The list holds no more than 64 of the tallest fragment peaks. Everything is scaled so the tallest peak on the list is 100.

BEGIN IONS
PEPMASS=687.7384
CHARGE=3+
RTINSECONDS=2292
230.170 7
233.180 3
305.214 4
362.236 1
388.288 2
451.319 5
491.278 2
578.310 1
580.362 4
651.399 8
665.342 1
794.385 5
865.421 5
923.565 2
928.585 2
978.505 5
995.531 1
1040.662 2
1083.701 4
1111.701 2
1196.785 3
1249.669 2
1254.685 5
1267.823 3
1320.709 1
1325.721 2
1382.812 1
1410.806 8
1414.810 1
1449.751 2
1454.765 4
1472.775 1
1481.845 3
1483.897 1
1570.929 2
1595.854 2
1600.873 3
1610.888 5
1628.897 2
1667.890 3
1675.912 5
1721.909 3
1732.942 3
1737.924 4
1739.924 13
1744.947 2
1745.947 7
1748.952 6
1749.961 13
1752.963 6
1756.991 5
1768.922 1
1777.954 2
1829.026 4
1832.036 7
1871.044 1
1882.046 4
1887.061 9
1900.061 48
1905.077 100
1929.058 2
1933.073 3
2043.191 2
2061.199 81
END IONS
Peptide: (+304.21)-GESSEALK(+304.21)AEK(+304.21) [high]
Formula: C71[13C]21H156N16[15N]6O29
Calculated mass: 2060.1935 Da
Error: -0.1 ppm
Matched intensity: 34%
Cleavages seen: 10 of 10
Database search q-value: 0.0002
Measured neutral mass: 2060.193 Da
Order not shown by the fragments: none
Peak annotations: whole tag (305.214); b_1 (362.236); y_1 (451.319); b_2 (491.278); b_3 (578.310); y_2 (580.362); y_3 (651.399); b_4 (665.342); b_5 (794.385); b_6 (865.421); b_7 (978.505); y_4 (1083.701); y_5 (1196.785); y_6 (1267.823); a_8 (1382.812); b_8 (1410.806); b_9 (1481.845); y_8 (1483.897); y_9 (1570.929); b_10 (1610.888); p (2061.199)

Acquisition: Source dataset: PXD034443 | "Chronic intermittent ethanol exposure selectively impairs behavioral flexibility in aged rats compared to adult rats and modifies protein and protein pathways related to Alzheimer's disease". This sample is of Rattus norvegicus origin. The proteins had been digested by trypsin. Tandem mass spectra were obtained on Q Exactive HF.